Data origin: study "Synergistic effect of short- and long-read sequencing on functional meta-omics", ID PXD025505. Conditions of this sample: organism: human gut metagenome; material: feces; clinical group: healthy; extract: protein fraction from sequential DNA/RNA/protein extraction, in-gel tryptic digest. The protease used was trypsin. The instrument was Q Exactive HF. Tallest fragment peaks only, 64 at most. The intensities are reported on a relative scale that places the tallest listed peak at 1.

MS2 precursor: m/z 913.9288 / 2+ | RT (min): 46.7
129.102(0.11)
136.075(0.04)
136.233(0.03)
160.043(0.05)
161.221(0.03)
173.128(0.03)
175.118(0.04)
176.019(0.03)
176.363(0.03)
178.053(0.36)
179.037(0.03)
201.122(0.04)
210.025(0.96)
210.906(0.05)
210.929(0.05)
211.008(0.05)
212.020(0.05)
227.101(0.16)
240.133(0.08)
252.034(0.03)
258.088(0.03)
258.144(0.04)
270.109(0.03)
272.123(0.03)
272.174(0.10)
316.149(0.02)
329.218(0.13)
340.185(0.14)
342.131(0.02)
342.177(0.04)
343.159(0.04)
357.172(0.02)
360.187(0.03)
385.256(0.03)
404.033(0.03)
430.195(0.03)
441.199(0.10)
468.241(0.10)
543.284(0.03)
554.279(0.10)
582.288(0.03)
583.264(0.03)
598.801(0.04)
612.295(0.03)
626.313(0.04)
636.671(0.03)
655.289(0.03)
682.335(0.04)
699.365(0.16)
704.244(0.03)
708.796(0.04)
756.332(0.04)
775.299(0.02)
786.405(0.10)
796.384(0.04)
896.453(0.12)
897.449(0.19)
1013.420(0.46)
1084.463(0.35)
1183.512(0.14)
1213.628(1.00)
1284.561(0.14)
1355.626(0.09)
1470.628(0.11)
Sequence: LSGVDATVAPC[Carbamidomethyl]TSEEYK, probability 99%
Molecular formula: C77H123N19O30S
Precursor error: +1.5 ppm
Cleavages seen: 10 of 16
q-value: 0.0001
Precursor neutral mass: 1825.843 Da
Residues whose order the peaks leave open: L1-S2, P10-C11, S13-K17
Ion assignments: y1-H2O+ 129.102; Imm-Y 136.075; a2+ 173.128; b2+ 201.122; b3-H2O+ 240.133; b3+ 258.144; internal-GVD 272.123; internal-GVDA 343.159; b6+ 543.284; y10-H2O++ 583.264; b7-H2O+ 626.313; y5+ 655.289; y6+ 756.332; y8+ 1013.420; y9+ 1084.463; y10+ 1183.512; y11+ 1284.561; y12+ 1355.626; y13+ 1470.628